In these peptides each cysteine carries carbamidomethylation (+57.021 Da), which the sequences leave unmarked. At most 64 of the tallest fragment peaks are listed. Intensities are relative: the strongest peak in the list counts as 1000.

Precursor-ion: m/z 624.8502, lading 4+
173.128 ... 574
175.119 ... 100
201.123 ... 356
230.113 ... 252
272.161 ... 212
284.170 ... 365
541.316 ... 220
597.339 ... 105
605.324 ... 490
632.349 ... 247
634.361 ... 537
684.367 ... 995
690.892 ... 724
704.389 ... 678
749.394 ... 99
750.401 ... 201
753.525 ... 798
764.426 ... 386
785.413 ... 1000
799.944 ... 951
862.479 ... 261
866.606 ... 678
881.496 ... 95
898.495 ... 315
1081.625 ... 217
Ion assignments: 272.161 int(SAL), 284.170 y2, 597.339 y5, 634.361 b11^2+, 684.367 y6, 690.892 b12^2+, 764.426 b13^2+, 785.413 y7, 799.944 b14^2+, 898.495 b8
Shortlist:
  KVLLVDDDVRNIFALTSALEHK | 90%
Modifications: none; Elemental formula: C112H186N30O34; Calculated monoisotopic mass: 2495.3748 Da; Error: -1.2 ppm; Share of listed intensity explained: 51%; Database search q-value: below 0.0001; Source protein: histidine kinase (PP_3761, Q88GG3); Protein positions: 1032-1053; Protein's organism: Pseudomonas putida

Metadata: Sampled organism(s): Pseudomonas putida KT2440. Sample conditions: strain: PaW85 (KT2440 isogenic); material: whole cells; genotype: truA deletion; medium: M9 glucose + casamino acids; time: mid-log phase. Protein cleavage by trypsin. Spectrometer: LTQ Orbitrap XL.